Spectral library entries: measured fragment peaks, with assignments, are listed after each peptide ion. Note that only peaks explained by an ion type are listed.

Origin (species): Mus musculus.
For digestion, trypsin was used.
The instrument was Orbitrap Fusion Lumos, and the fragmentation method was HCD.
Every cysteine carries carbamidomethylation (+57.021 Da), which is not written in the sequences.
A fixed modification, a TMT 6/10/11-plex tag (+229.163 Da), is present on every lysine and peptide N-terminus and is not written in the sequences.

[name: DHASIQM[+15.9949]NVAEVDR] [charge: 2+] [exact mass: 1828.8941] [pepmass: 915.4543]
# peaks
m/z=158.093, i=1, ion=y1-NH3
m/z=175.119, i=19, ion=y1
m/z=230.170, i=7, ion=tag ion
m/z=273.120, i=2, ion=y2-NH3
m/z=290.146, i=1, ion=y2
m/z=345.198, i=24, ion=b1
m/z=372.188, i=2, ion=y3-NH3
m/z=389.215, i=5, ion=y3
m/z=454.262, i=8, ion=a2
m/z=482.257, i=13, ion=b2
m/z=514.756, i=2, ion=b7++
m/z=518.258, i=2, ion=y4
m/z=525.299, i=4, ion=a3
m/z=553.294, i=14, ion=b3
m/z=571.778, i=3, ion=b8++
m/z=589.294, i=3, ion=y5
m/z=612.331, i=3, ion=a4
m/z=621.313, i=2, ion=b9++
m/z=622.316, i=5, ion=b4-H2O
m/z=640.326, i=12, ion=b4
m/z=688.363, i=3, ion=y6
m/z=725.415, i=8, ion=a5
m/z=735.400, i=3, ion=b5-H2O
m/z=753.410, i=10, ion=b5
m/z=785.380, i=2, ion=y7-NH3
m/z=802.406, i=6, ion=y7
m/z=853.473, i=3, ion=a6
m/z=863.459, i=1, ion=b6-H2O
m/z=881.468, i=9, ion=b6
m/z=883.456, i=100, ion=precursor-CH4SO++
m/z=885.443, i=8, ion=y8-CH4SO
m/z=906.450, i=2, ion=precursor-H2O++
m/z=964.506, i=4, ion=b7-CH4SO
m/z=1013.502, i=11, ion=y9-CH4SO
m/z=1078.550, i=5, ion=b8-CH4SO
m/z=1126.586, i=7, ion=y10-CH4SO
m/z=1177.617, i=4, ion=b9-CH4SO
m/z=1213.618, i=25, ion=y11-CH4SO
m/z=1248.651, i=2, ion=b10-CH4SO
m/z=1277.616, i=2, ion=y11
m/z=1284.655, i=18, ion=y12-CH4SO
m/z=1348.654, i=1, ion=y12
m/z=1377.696, i=4, ion=b11-CH4SO
m/z=1421.714, i=29, ion=y13-CH4SO
m/z=1485.710, i=1, ion=y13
m/z=1591.787, i=5, ion=b13-CH4SO
m/z=1655.778, i=1, ion=b13
How sure: near certain